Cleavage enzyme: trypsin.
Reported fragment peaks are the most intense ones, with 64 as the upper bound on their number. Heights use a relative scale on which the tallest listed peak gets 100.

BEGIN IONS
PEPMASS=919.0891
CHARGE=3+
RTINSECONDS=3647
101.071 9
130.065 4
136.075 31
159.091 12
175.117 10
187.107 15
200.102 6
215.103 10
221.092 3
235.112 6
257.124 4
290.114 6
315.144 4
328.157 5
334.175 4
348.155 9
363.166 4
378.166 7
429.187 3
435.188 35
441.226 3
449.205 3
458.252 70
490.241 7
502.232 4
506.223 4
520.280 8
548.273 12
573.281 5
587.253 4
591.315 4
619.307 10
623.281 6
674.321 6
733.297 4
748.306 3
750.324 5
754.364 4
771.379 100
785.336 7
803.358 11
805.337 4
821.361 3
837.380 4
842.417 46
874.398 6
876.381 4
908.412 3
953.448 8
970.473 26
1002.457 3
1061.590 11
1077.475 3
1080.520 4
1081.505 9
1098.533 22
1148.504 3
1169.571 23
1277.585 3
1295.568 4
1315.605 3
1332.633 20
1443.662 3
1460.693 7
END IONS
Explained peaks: y1 +R 175.117, y3 +PW 458.252, y4 +D 573.281, y5 +T 674.321, y6 +P 771.379, y7 +A 842.417, y8 +Q 970.473, y9 +Q 1098.533, y10 +A 1169.571, y11 +Y 1332.633, y12 +Q 1460.693, b2 +DV 215.103, b3 +Y 378.166, b4 +G 435.188, b5 +I 548.273, b6 +A 619.307, b7 +W[+31.9898] 837.380, b8 +A 908.412, b11 +SNW 1295.568, y3-NH3 441.226, y8-NH3 953.448, y9-H2O 1080.520, y9-NH3 1081.505, y11-NH3 1315.605, y12-NH3 1443.662, a2 187.107, a5 520.280, a6 591.315, internal AQ 200.102, internal YG 221.092, internal QQ 257.124, internal AW[+31.9898] 290.114, internal WQ 315.144, internal YGI 334.175, internal QYA 363.166, internal NWQ 429.187, Q immonium 101.071, Y immonium 136.075, W immonium 159.091
Likeliest peptide: DVYGIAW[+31.9898]ASNWQYAQQAPTDPWR
Match confidence: probable
Alternative assignments: nothing close
Modified residues: dioxidation on W7; Formula: C126H171N33O38; Calculated monoisotopic mass: 2754.2463 Da; Precursor mass error: -0.3 ppm; Explained intensity: 82%; Observed mass: 2754.245 Da